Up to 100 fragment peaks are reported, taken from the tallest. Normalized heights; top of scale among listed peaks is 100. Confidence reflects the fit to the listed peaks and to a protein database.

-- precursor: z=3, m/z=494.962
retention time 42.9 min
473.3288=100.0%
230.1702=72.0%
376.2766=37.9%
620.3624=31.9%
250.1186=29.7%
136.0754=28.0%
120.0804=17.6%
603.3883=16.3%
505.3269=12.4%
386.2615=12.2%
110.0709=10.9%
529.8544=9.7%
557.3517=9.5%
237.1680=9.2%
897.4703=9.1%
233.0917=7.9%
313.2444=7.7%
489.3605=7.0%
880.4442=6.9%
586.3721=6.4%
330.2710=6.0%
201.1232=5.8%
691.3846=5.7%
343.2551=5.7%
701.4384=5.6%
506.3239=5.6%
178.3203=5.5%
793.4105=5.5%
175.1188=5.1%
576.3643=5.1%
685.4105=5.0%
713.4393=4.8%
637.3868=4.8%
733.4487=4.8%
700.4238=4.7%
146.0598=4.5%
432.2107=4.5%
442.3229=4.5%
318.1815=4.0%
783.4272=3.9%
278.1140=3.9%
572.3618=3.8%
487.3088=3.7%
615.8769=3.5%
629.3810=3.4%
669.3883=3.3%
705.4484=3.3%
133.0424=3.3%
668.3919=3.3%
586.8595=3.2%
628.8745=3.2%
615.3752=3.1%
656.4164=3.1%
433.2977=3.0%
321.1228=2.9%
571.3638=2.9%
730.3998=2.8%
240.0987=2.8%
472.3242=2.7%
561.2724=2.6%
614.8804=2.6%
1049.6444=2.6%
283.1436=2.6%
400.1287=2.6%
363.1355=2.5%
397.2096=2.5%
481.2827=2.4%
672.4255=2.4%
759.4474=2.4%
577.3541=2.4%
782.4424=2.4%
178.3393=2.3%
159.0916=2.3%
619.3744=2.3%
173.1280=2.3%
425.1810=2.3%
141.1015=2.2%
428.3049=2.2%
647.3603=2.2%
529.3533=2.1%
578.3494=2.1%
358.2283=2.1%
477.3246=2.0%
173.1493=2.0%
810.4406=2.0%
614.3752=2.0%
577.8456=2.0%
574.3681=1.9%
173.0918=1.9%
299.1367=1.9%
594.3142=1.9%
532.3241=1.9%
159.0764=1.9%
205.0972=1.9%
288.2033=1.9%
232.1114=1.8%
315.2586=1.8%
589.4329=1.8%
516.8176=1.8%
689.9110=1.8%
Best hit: NYFK(+229.16)DLPK(+229.16) - near certain, 98%
Mods: a TMT 6/10/11-plex tag on K4 and a TMT 6/10/11-plex tag on K8
Formula: C65[13C]8H113N13[15N]2O17
Calculated mass: 1481.8648 Da
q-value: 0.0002
Protein: Lanosterol synthase (LSS, P48449)
Position in protein: 62-69
Protein's organism: Homo sapiens
Observed mass: 1481.864 Da
Marked peaks:
376.28 y1
473.33 y2
237.17 y2++
701.44 y4
529.85 y5++
603.39 y6++
278.11 b2
425.18 b3
782.44 b4
897.47 b5
880.44 b5-NH3
250.12 a2
620.36 FK(+229.16)D internal
733.45 FK(+229.16)DL internal
783.43 YFK(+229.16)D internal
120.08 Imm-F
136.08 Imm-Y
230.17 intact tag

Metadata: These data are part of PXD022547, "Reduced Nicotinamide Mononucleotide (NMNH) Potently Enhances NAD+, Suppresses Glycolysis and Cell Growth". Material from Homo sapiens was analysed. Sample conditions: material: cultured cells. The digesting enzyme was trypsin. MS2 spectra: HCD, acquired on Orbitrap Fusion Lumos.